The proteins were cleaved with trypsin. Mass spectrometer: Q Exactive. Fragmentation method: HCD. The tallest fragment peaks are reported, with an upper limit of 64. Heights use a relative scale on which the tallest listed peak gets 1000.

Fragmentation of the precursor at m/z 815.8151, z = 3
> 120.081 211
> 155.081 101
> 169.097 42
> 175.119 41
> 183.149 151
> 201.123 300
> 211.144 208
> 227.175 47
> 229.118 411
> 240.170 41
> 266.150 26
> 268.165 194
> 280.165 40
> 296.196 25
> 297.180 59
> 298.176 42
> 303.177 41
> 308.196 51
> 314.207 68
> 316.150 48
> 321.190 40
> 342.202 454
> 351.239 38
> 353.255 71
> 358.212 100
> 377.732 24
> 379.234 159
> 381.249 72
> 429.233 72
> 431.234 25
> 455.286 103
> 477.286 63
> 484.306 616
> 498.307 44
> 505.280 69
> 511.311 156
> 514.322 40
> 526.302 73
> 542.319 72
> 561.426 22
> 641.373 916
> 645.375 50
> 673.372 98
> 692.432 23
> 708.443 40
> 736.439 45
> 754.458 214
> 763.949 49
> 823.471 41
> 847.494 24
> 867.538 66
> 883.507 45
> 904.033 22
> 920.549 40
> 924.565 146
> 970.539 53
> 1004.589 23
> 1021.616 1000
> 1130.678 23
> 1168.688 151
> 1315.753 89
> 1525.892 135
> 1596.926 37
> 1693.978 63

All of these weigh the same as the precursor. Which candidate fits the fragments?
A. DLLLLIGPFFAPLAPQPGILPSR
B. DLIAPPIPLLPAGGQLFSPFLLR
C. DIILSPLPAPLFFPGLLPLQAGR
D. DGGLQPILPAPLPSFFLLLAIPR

Answer: C

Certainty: secure
Fragment assignments:
imm F 120.081
int PG 155.081
int PA 169.097
y1 175.119
int PL-CO 183.149
a2 201.123
int PL 211.144
int II 227.175
b2 229.118
int PAP 266.150
int PGL 268.165
int LSP-H2O 280.165
int LSP 298.176
y3 303.177
int PLP 308.196
a3 314.207
y6(2+) 321.190
b3 342.202
int PLF 358.212
y7(2+) 377.732
int PLPA 379.234
int PGLL 381.249
y4 431.234
b4 455.286
int PLFF 505.280
y10(2+) 511.311
a5 514.322
int PAPLF 526.302
b5 542.319
y6 641.373
int PAPLFF 673.372
y7 754.458
y16(2+) 847.494
y8 867.538
y17(2+) 904.033
b9 920.549
y9 924.565
y10-NH3 1004.589
y10 1021.616
b11 1130.678
y11 1168.688
y12 1315.753
y14 1525.892
y15 1596.926
y16 1693.978